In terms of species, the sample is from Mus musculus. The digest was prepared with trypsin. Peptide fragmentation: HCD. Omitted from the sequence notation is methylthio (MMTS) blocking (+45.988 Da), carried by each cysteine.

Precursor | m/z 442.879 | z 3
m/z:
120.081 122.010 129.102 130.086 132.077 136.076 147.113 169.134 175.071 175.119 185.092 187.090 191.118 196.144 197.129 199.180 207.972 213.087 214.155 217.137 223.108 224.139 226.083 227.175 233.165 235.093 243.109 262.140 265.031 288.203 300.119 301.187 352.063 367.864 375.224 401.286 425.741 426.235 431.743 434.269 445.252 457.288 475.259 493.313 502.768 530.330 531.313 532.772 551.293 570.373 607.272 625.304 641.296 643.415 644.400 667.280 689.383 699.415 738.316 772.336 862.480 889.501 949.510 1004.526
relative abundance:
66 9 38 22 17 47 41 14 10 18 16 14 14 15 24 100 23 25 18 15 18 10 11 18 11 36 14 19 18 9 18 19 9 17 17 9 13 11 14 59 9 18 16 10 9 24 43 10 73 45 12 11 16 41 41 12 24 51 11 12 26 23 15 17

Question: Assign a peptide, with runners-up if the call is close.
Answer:
- LCDSYEIRPGK - 99%

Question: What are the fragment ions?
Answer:
- 129.10: y1-18
- 130.09: y1-17
- 136.08: Imm-Y
- 147.11: y1
- 235.09: a2
- 301.19: y3
- 352.06: internal-CDS
- 431.74: y7^2
- 457.29: y4
- 475.26: y8^2
- 532.77: y9^2
- 570.37: y5
- 607.27: y10^2
- 699.42: y6
- 862.48: y7
- 949.51: y8

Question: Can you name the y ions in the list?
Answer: y1, y3, y4, y5, y6, y7, y8, y9 and y10.

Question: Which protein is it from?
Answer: Heterogeneous nuclear ribonucleoprotein Q (Hnrnpr, Q8VHM5), residues 225 to 235.